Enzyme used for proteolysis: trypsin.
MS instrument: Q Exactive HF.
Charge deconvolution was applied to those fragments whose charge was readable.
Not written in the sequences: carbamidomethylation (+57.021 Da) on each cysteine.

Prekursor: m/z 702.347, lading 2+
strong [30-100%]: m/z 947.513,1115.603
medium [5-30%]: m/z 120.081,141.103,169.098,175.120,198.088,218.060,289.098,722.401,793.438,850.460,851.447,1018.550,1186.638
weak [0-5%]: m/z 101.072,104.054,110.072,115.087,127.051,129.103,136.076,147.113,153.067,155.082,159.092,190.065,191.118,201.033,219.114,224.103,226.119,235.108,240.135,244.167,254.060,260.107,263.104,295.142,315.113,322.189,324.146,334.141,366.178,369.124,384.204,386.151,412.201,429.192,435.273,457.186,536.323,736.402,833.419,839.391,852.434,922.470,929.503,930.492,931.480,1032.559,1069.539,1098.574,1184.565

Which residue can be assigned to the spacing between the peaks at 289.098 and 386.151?
A residue mass of 97.053, that of proline (P), matches the observed gap of 97.053.

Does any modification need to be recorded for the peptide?
No.

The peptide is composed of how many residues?
Residues: 13.

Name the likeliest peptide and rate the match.
1. GCAPAPGAWTLFR [very high]

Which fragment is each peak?
120.081 [Imm-F], 141.103 [int(AP-CO)], 155.082 [int(PG)], 159.092 [Imm-W], 169.098 [int(AP)], 175.120 [y(1)+], 190.065 [a(2)+], 218.060 [b(2)+], 226.119 [int(APG)], 240.135 [int(APA)], 289.098 [b(3)+], 322.189 [y(2)+], 386.151 [b(4)+], 412.201 [int(PGAW)], 429.192 [a(5)+], 435.273 [y(3)+], 457.186 [b(5)+], 536.323 [y(4)+], 722.401 [y(5)+], 793.438 [y(6)+], 850.460 [y(7)+], 929.503 [y(8)-H2O+], 930.492 [y(8)-NH3+], 947.513 [y(8)+], 1018.550 [y(9)+], 1098.574 [y(10)-NH3+], 1115.603 [y(10)+], 1186.638 [y(11)+]

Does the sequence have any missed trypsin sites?
Missed cleavages: none.

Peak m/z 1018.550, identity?
The ion y(9)+ gives the peak at m/z 1018.550; it corresponds to the last 9 residues (APGAWTLFR), charge 1+.